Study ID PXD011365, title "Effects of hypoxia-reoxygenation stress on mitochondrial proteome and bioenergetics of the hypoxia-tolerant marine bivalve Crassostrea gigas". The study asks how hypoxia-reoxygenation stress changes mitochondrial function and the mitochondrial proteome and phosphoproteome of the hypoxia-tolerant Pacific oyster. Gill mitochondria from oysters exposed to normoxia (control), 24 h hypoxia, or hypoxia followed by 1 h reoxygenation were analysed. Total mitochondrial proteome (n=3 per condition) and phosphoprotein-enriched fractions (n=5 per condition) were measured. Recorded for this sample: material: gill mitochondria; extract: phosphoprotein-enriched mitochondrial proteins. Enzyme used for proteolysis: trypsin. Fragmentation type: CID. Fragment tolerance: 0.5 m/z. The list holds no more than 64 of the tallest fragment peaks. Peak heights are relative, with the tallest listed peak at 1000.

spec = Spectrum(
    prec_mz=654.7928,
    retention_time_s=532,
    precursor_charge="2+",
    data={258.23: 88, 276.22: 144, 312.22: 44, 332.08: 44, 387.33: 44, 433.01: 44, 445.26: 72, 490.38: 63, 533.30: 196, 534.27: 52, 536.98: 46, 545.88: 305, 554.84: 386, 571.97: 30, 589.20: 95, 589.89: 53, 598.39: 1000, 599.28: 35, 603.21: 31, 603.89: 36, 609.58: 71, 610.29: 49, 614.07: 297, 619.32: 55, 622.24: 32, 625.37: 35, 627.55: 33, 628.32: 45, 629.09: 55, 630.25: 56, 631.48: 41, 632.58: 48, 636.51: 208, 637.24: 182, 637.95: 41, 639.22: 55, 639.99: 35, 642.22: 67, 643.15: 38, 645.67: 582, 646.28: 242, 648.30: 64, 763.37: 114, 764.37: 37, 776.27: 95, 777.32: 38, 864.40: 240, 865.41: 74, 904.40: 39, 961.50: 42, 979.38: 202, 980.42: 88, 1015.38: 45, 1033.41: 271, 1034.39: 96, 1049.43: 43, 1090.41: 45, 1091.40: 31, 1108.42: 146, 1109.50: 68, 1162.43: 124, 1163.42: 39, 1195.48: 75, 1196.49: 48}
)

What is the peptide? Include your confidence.
ISEDTDDKEEK
How sure: high, 99%

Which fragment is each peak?
y2-18 (258.23), y2 (276.22), b3-18 (312.22), b4 (445.26), y8(2+) (490.38), y4 (533.30), y4+i (534.27), y9-18(2+) (545.88), y9(2+) (554.84), y10-18(2+) (589.20), y10(2+) (598.39), y5-18 (630.25), prec-18(2+) (645.67), y5 (648.30), y6 (763.37), y6+i (764.37), b7 (776.27), b7+i (777.32), y7 (864.40), y7+i (865.41), b8 (904.40), y8 (979.38), y8+i (980.42), b9-18 (1015.38), b9 (1033.41), b9+i (1034.39), y9-18 (1090.41), y9 (1108.42), y9+i (1109.50), b10 (1162.43), b10+i (1163.42), y10 (1195.48), y10+i (1196.49)